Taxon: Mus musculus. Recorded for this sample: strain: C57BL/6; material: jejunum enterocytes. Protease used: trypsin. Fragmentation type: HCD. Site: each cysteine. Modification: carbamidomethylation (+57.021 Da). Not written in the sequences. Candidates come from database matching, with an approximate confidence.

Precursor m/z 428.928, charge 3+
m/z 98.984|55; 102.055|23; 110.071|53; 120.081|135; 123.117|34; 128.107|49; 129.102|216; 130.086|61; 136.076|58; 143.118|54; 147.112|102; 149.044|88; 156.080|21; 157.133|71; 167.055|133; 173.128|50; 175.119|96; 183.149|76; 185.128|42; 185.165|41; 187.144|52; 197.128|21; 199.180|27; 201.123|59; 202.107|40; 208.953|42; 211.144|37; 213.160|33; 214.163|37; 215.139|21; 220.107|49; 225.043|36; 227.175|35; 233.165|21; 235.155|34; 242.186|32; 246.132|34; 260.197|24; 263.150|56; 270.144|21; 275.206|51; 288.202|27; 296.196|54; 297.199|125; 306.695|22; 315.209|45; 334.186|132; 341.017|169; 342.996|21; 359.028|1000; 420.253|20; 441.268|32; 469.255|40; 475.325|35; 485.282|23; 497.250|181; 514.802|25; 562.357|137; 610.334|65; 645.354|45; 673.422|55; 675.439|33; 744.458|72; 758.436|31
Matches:
#1 (+26)-VHAYIISSLKK, 0.90
Mods: an acetaldehyde adduct on the N-terminus | Theoretical neutral mass: 1283.7602 Da | Matched intensity: 27% | Cleavages seen: 8 of 10
Ion assignments: H immonium = 110.071, y1-18 = 129.102, y1-17 = 130.086, Y immonium = 136.076, y1 = 147.112, a2 = 235.155, b2 = 263.150, y2 = 275.206, b3 = 334.186, a4 = 469.255, y4 = 475.325, b4 = 497.250, y5 = 562.357, b5 = 610.334, y6 = 675.439